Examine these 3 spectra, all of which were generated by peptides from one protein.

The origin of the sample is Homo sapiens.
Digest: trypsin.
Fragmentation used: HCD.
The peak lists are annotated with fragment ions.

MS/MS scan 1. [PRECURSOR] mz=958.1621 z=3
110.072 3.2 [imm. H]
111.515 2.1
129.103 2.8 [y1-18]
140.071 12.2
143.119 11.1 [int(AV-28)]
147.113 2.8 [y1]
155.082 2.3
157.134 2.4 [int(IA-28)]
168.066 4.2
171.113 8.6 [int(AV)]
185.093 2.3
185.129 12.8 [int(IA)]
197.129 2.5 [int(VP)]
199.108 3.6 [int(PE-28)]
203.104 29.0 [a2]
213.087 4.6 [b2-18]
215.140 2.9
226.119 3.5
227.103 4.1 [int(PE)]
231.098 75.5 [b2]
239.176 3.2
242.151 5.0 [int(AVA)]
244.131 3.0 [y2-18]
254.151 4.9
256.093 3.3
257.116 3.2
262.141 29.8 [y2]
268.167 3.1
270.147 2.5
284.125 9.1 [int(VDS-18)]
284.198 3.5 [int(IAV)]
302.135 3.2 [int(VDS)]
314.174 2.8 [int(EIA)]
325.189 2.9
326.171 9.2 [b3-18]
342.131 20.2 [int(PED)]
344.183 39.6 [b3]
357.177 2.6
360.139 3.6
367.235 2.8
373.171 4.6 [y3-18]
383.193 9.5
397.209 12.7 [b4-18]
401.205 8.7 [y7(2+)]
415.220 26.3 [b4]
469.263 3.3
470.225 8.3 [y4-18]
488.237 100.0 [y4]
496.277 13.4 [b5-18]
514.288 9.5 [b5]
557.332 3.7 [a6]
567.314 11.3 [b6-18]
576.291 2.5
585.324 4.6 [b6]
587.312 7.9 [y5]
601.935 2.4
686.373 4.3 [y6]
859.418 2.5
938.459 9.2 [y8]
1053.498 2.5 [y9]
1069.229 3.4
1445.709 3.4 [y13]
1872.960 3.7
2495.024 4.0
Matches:
- TEIAVAVDSAFPLLHALADHDVVPEDK	near certain

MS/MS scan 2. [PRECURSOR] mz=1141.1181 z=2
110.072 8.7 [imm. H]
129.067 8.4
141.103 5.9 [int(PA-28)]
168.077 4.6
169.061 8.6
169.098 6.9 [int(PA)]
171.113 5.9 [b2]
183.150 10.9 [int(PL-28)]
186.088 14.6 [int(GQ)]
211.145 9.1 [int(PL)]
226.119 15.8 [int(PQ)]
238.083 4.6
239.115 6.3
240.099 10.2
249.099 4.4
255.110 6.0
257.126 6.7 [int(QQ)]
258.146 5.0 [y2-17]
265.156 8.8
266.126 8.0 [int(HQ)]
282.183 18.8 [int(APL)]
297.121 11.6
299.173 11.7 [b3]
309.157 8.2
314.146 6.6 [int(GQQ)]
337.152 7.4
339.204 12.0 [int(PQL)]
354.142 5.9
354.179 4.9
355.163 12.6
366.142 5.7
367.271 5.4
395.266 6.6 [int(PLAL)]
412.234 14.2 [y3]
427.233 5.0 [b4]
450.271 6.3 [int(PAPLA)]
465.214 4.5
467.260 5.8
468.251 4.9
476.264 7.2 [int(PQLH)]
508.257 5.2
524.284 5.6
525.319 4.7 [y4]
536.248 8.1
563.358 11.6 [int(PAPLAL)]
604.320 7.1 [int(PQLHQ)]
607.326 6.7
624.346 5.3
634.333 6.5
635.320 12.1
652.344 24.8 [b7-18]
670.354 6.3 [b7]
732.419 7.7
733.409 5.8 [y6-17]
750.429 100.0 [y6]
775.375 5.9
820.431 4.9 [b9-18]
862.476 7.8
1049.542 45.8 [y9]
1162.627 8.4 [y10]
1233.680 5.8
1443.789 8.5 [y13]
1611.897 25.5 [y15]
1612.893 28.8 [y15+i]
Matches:
- LGQQGSVPAPLALPSDPQLHQK	near certain

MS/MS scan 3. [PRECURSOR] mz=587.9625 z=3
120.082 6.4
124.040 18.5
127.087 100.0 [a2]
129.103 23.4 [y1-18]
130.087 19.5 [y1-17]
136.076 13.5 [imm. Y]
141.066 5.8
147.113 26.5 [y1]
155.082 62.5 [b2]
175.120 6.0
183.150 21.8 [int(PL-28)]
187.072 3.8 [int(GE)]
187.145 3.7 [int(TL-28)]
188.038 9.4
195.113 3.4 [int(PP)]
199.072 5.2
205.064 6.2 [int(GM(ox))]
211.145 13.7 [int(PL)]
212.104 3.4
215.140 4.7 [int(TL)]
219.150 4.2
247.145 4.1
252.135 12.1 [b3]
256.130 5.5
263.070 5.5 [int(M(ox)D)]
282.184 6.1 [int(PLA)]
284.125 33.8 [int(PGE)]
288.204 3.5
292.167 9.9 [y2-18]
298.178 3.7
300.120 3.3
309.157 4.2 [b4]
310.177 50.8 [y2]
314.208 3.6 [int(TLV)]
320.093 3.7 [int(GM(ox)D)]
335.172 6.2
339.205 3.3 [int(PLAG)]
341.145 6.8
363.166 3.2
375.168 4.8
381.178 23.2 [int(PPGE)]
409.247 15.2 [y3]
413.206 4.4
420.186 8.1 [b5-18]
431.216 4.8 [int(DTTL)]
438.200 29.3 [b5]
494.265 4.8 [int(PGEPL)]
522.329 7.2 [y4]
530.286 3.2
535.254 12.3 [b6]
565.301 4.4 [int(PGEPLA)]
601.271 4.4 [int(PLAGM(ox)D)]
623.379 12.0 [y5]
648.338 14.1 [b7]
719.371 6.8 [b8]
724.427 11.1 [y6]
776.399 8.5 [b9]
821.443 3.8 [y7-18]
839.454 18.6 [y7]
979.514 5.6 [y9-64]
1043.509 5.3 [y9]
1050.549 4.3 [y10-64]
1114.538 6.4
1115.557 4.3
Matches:
- GPPGEPLAGM(ox)DTTLVYK	near certain

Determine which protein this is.
Autoimmune regulator (AIRE, O43918).

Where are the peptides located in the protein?
TEIAVAVDSAFPLLHALADHDVVPEDK (16-42), LGQQGSVPAPLALPSDPQLHQK (273-294), GPPGEPLAGMDTTLVYK (379-395).

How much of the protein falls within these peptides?
66 of its 545 residues (12%).